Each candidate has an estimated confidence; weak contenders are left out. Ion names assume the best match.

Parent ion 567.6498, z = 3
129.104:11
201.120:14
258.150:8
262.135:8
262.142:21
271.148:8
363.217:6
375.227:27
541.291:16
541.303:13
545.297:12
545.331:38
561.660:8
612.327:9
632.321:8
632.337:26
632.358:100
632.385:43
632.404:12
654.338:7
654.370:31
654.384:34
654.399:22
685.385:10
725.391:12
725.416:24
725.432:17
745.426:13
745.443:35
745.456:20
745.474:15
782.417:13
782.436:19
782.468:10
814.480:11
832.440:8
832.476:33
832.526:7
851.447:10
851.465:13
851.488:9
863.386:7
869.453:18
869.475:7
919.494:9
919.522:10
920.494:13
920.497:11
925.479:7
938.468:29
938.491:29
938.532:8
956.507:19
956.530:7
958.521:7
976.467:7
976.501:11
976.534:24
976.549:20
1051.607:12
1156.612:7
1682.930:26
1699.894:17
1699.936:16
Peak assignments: 129.104 is y1-H2O, 262.142 is y2, 271.148 is b5^2+, 363.217 is b7^2+, 375.227 is y3, 541.303 is b5, 545.331 is y5, 561.660 is p-H2O^3+, 632.358 is y6, 654.384 is b6, 725.416 is b7, 745.443 is y7, 782.436 is b8, 814.480 is y8-H2O, 832.476 is y8, 851.465 is b9-H2O, 869.475 is b9, 919.522 is y9, 938.491 is b10-H2O, 956.507 is b10, 958.521 is y10-H2O, 976.534 is y10, 1156.612 is b12
Ranked matches:
- SPKIDLAGSSLSGILDK - secure
PTMs: none; Theoretical neutral mass: 1699.9356 Da; Precursor mass error: -4.7 ppm; Cleavages seen: 10 of 16; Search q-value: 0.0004; Neutral mass: 1699.928 Da; Order taken from the database: S1-D5, G13-I14, D16-K17

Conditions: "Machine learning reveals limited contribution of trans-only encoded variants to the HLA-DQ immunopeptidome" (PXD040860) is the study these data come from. The sample was sourced from Homo sapiens. Recorded for this sample: run type: fraction series; strain: IHW09090; material: HLA-homozygous B lymphoblastoid cells; medium: RPMI with 15% fetal bovine serum and sodium pyruvate; extract: HLA-DQ-bound peptides (SPVL3 antibody affinity eluate); fraction: RP-HPLC fraction 23. The workflow contained no protease digestion step. The spectra were recorded on TripleTOF 5600.